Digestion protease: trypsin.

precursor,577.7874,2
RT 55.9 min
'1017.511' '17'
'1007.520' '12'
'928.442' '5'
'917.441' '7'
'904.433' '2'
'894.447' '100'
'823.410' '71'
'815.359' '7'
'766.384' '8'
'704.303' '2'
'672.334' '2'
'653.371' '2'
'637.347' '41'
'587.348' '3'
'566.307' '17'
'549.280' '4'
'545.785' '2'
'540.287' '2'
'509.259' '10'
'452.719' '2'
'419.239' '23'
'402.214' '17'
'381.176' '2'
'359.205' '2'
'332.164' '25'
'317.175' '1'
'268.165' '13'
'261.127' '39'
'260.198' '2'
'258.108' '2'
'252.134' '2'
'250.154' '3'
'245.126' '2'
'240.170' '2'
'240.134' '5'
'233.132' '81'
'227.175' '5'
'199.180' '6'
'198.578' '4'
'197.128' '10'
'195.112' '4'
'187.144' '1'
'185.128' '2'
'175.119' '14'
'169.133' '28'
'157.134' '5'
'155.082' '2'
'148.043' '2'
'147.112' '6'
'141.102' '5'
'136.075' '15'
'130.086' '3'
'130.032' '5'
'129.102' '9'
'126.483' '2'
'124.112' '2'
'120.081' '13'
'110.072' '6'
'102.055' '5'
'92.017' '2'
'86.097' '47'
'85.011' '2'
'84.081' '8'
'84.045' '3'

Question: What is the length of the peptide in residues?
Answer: Residue count: 10.

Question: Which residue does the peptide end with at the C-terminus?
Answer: R, arginine.

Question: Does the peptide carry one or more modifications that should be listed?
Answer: Yep: oxidation on M1.

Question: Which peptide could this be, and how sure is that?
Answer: M(+15.99)LAGEAFPFR
Reliability: 99%

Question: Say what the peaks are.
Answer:
immonium E-H2O 84.045
immonium L/I 86.097
immonium E 102.055
immonium F 120.081
internal LA-CO 157.134
y1 175.119
internal LA 185.128
b2-CH4SO 197.128
a2 233.132
internal FP 245.126
internal AGE 258.108
b2 261.127
b3-CH4SO 268.165
b3 332.164
y3-NH3 402.214
y3 419.239
precursor-CH4SO^2 545.785
y4-NH3 549.280
y4 566.307
y5 637.347
b7-CH4SO 672.334
y6 766.384
y7 823.410
y8 894.447

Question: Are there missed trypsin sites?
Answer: No, none.

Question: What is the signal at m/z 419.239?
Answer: The signal at m/z 419.239 corresponds to y3, namely the last 3 residues (PFR), charge 1+.